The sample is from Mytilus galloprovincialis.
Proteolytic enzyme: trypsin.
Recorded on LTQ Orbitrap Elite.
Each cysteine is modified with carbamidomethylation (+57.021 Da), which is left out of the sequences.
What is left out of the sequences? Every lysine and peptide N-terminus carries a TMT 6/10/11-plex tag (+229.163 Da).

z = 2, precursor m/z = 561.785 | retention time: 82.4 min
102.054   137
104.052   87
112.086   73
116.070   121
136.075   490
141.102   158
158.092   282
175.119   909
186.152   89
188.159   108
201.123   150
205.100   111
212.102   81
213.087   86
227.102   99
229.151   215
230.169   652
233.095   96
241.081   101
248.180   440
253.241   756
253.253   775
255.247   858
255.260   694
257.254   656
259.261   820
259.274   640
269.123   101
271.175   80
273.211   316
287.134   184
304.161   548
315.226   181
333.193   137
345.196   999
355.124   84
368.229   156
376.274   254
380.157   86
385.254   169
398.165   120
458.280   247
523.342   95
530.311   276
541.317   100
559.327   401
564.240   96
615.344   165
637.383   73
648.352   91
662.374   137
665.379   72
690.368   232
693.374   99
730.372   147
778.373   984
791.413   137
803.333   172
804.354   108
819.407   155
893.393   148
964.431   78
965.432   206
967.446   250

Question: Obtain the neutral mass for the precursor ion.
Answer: M = (m/z − 1.00728) × 2 = 1121.555 Da.

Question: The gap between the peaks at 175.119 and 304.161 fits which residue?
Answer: The separation is 129.042, consistent with glutamate (E) at residue mass 129.043.

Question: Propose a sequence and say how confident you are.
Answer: N[Deamidated]LTMEER [almost certain, 99%]

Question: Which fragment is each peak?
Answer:
y1: 175.119
y2: 304.161
y4: 564.240
y6: 778.373
b1: 345.196
b2: 458.280
b3: 559.327
b4: 690.368
b5: 819.407
y1-17: 158.092
y2-17: 287.134
b3-18: 541.317
a4: 662.374
a5: 791.413
imm E: 102.054
imm M: 104.052
imm R-17: 112.086
intact tag: 230.169